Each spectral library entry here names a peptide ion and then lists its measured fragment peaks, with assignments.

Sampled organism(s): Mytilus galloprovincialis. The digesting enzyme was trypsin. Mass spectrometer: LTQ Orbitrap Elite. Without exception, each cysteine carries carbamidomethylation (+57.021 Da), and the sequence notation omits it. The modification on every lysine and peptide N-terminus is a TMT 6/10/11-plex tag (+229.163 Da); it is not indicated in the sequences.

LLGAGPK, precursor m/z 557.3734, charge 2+
• 110.07, 6
• 132.14, 2
• 173.15, 3
• 175.12, 4
• 175.16, 2
• 184.74, 2
• 186.15, 3
• 188.16, 5
• 230.17, 66 tag ion
• 253.24, 68
• 255.25, 4
• 257.25, 50
• 261.27, 100
• 292.82, 2
• 295.73, 2
• 314.26, 2
• 315.26, 16 a1
• 316.21, 2
• 342.27, 2
• 343.25, 30 b1
• 361.52, 2
• 376.01, 2
• 376.28, 6 y1
• 385.14, 2
• 409.42, 2
• 418.24, 3
• 427.39, 2
• 428.34, 4 a2
• 451.22, 2
• 456.34, 9 b2
• 473.33, 20 y2
• 482.19, 2
• 485.25, 2
• 497.15, 2
• 501.28, 3
• 501.95, 2
• 503.29, 2
• 509.64, 2
• 513.36, 12 b3
• 517.30, 3
• 530.35, 23 y3
• 584.29, 3
• 584.40, 10 b4
• 589.88, 2
• 601.38, 11 y4
• 608.36, 2
• 634.46, 3
• 641.42, 12 b5
• 656.39, 2
• 658.41, 29 y5
• 756.48, 3
• 761.67, 3
• 771.49, 25 y6
• 781.92, 3
• 864.52, 3
• 865.54, 3
• 866.32, 2
• 873.37, 4
• 884.58, 11
• 939.59, 3
• 955.61, 53
• 958.62, 25
• 969.22, 3
• 998.26, 3
How sure: almost certain, 99%